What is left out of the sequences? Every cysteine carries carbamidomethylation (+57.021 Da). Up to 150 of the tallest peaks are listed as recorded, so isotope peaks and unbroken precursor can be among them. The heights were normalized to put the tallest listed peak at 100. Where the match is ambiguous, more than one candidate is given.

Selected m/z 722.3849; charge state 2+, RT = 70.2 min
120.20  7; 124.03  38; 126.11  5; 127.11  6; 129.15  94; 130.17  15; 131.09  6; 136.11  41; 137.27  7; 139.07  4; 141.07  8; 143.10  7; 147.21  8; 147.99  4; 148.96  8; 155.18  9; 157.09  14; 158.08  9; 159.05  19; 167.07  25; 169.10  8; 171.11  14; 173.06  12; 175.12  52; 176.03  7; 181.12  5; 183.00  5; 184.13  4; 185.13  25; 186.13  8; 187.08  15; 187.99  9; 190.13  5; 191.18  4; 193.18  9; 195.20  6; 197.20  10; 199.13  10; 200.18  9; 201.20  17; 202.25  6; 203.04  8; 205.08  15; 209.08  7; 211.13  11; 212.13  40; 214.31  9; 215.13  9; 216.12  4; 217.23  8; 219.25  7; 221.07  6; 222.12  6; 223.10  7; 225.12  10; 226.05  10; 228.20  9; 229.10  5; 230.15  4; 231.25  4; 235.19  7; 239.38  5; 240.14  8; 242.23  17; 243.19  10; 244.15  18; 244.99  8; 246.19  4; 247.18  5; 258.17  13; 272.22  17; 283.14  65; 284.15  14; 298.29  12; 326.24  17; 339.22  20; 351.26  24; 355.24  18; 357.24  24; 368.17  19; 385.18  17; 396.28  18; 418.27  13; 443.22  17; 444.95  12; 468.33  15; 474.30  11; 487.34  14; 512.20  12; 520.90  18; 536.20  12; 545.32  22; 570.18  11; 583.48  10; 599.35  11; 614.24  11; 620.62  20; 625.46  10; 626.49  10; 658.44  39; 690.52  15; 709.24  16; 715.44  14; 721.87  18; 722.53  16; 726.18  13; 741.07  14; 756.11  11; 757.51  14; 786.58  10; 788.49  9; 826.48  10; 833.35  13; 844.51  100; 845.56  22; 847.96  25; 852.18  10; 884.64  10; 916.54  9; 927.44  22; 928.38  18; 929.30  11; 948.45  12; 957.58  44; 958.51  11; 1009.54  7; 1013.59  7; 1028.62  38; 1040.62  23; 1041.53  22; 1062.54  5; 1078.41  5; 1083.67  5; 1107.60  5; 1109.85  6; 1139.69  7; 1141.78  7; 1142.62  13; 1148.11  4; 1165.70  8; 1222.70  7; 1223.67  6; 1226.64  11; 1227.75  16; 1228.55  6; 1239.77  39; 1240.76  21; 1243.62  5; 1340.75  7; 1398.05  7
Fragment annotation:
844.51 → y8
175.12 → y1
957.58 → y9
1239.77 → y12
658.44 → y6
1028.62 → y10
357.24 → y3-H2O
845.56 → y8 isotope
545.32 → y5
1240.76 → y12 isotope
620.62 → y12²⁺
205.08 → b2
187.08 → b2-H2O
487.34 → b5
157.09 → y1-H2O
757.51 → y7
1142.62 → y11
474.30 → y4
958.51 → y9 isotope
826.48 → y8-H2O
1222.70 → y12-NH3
1223.67 → y12-NH3 isotope
Sequence: GM[Oxidation]PNAISVLAVAER
Assignment confidence: 99%
Mods: oxidation on M2
Precursor error: +0.1 ppm
Matched intensity: 26%
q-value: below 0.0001
Source protein: Fructose-1,6-bisphosphatase (glpX, I7FJN7)
Organism: Mycolicibacterium smegmatis

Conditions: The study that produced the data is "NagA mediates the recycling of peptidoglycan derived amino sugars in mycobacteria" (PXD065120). Biological source: Mycolicibacterium smegmatis. Sample conditions: material: whole cells; medium: Middlebrook 7H9; time: mid-exponential phase (OD600 0.8); genotype: wild type. The peptides come from proteins digested with trypsin. The data come from Orbitrap Fusion. Fragment tolerance: 0.5 m/z.